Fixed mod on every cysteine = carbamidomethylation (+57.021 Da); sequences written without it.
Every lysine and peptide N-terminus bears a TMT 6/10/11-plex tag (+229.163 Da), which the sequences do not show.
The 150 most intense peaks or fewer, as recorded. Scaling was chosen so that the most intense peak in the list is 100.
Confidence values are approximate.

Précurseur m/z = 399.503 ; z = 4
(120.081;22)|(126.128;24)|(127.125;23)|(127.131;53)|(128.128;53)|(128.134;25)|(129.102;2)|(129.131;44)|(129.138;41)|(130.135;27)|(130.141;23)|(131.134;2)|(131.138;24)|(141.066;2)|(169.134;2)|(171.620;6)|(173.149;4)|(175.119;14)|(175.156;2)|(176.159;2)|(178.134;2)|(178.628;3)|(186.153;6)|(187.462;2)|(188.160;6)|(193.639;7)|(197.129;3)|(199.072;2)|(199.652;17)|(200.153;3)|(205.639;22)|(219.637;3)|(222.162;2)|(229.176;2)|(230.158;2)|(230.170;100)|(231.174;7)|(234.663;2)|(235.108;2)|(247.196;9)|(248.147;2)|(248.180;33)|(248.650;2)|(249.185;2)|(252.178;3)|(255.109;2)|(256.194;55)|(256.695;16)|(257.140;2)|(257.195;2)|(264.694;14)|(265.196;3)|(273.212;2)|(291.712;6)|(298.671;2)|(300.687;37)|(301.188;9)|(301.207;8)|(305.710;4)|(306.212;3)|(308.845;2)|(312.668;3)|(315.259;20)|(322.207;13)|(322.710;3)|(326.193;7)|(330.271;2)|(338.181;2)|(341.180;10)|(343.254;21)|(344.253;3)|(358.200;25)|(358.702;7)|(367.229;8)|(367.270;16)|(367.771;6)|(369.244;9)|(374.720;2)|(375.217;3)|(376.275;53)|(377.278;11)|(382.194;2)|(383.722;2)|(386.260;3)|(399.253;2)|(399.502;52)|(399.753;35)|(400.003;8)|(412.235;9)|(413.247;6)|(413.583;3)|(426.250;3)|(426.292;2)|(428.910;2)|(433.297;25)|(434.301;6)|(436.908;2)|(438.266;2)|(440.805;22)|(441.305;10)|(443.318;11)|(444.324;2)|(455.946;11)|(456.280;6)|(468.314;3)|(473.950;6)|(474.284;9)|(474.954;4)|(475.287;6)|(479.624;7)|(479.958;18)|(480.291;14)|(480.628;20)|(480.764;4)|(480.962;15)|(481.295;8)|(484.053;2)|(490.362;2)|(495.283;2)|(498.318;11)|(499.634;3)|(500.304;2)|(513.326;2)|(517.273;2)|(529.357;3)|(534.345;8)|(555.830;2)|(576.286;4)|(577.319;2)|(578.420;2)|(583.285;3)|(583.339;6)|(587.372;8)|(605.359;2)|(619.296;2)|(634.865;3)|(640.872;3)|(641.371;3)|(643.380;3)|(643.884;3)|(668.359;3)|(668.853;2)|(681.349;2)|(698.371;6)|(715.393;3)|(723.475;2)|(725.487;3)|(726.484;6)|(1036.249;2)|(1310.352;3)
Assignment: RVDDFKK
Confidence: 0.99
Elemental formula: C64[13C]12H126N15[15N]3O18
Theoretical neutral mass: 1593.9811 Da
Matched intensity: 54%
Bonds covered: 6 of 6
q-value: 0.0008
Protein: Caveolae-associated protein 1 (CAVIN1, Q6NZI2)
Species: Homo sapiens
Annotation:
  376.28 y1
  367.27 y2(2+)
  440.81 y3(2+)
  498.32 y4(2+)
  555.83 y5(2+)
  605.36 y6(2+)
  193.64 b1(2+)
  300.69 b3(2+)
  715.39 b4
  358.20 b4(2+)
  468.31 b2-17
  234.66 b2-17(2+)
  583.34 b3-17
  698.37 b4-17
  399.50 precursor(4+)
  120.08 imm F
  230.17 intact tag
  126.13 tag reporter
  127.13 tag reporter
  127.13 tag reporter
  128.13 tag reporter
  128.13 tag reporter
  129.13 tag reporter
  129.14 tag reporter
  130.14 tag reporter
  130.14 tag reporter
  131.13 tag reporter
  131.14 tag reporter
  231.17 intact tag isotope
  301.19 b3(2+) isotope
  358.70 b4(2+) isotope
  367.77 y2(2+) isotope
  377.28 y1 isotope
  399.75 precursor(4+) isotope
  400.00 precursor(4+) 2nd isotope
  441.31 y3(2+) isotope

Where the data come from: Species: Homo sapiens. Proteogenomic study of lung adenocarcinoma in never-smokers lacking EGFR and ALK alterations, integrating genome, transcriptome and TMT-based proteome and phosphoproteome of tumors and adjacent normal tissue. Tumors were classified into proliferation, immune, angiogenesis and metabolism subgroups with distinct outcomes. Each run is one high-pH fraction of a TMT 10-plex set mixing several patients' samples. Sample details: material: lung tissue; clinical group: never-smoker lung adenocarcinoma without EGFR or ALK alteration; extract: tryptic peptides, high-pH reversed-phase fraction, global proteome; fraction: 14. Protease used: trypsin. Setup: Q Exactive, HCD.